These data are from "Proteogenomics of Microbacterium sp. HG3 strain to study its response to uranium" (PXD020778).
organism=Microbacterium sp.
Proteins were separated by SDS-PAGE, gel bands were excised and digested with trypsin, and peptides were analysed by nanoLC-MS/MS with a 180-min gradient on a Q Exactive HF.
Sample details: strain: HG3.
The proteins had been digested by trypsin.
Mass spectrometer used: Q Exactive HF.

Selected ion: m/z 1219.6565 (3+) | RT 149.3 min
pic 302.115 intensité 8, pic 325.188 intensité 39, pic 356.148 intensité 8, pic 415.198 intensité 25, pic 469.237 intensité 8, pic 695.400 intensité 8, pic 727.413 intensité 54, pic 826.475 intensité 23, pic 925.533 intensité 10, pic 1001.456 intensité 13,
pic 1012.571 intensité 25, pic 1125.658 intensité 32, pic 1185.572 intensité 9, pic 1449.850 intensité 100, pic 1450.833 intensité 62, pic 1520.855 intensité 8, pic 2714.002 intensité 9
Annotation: {"727.413": "y7", "826.475": "y8", "925.533": "y9", "1012.571": "y10", "1125.658": "y11", "1449.850": "y14", "1520.855": "y15", "302.115": "b2", "415.198": "b3", "1001.456": "b9", "1185.572": "b11", "325.188": "PVQ internal"}
Match: DWLLESGAELAPEELIIADAAPVQISVVPAAIAER
P(correct): 0.90
PTMs: none; Elemental formula: C165H266N40O53; Monoisotopic mass: 3655.9349 Da; Mass error: +3.5 ppm; Intensity explained: 78%; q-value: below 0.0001; Measured neutral mass: 3655.948 Da